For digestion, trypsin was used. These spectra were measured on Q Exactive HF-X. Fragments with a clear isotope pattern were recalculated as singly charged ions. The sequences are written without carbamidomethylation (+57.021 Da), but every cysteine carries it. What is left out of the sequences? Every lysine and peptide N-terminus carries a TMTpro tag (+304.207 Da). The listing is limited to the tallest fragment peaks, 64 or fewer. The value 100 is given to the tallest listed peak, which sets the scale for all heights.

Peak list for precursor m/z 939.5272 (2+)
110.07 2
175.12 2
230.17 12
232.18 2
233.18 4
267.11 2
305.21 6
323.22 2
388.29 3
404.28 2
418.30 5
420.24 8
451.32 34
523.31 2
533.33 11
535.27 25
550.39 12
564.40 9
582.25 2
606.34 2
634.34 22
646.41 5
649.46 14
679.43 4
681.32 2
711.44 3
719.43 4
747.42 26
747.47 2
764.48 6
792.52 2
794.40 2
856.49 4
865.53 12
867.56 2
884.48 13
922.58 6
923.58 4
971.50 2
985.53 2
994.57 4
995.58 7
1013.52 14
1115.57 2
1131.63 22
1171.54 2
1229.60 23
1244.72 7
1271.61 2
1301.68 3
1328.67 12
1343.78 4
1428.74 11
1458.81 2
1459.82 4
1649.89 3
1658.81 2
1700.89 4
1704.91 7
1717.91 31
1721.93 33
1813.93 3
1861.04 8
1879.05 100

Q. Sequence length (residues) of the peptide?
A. Residues: 11.

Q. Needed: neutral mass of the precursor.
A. A neutral mass of 1877.040 Da follows from (m/z − 1.00728) × 2.

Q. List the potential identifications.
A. DDVIHETDVVK
Estimated confidence: 0.99

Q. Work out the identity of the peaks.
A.
y1 451.32
b4 747.42
b2 535.27
b8 1229.60
b3 634.34
y7 1131.63
b6 1013.52
y3 649.46
b5 884.48
b9 1328.67
y2 550.39
y5 865.53
b1 420.24
y8 1244.72
intact tag 305.21
y4 764.48
y6 994.57
y9 1343.78
a5 856.49
a4 719.43
a6 985.53
Imm-H 110.07
a3 606.34
y10 1458.81
int(HE) 267.11

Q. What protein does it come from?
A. Cytochrome b-c1 complex subunit 7 (LOC103067615, A0A9F2NWJ1), residues 35 to 45.

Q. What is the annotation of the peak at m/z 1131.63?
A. The identity of the m/z 1131.63 peak is y7: the last 7 residues (HETDVVK), charge 1+.

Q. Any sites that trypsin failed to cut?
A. Missed sites: 0.